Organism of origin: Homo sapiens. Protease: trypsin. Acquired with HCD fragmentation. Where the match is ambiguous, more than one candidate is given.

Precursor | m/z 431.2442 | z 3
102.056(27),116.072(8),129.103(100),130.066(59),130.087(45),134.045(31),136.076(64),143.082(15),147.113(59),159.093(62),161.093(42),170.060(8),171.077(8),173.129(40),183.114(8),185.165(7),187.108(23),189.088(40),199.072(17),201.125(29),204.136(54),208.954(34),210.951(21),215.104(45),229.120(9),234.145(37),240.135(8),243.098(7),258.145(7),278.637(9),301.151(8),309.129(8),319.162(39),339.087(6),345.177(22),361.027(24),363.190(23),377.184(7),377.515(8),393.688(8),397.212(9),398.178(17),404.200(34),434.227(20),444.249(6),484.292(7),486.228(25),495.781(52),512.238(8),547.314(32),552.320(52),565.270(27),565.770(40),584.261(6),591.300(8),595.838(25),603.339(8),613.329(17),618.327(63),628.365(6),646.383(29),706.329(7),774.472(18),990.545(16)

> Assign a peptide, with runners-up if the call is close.
TSISEKVLASEK [confident, 98%]

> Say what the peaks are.
imm(E)	102.056
y1-H2O	129.103
y2-NH3++	130.066
y1-NH3	130.087
y1	147.113
a2	161.093
b2-H2O	171.077
b2	189.088
y2-H2O	258.145
y3-H2O	345.177
y3	363.190
y4	434.227
SEKV internal	444.249
y9++	495.781
y5	547.314
y10++	552.320
y11++	595.838
y6-H2O	628.365
y6	646.383
y7	774.472
y9	990.545

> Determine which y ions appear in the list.
y1, y3, y4, y5, y6, y7, y9, y10 and y11.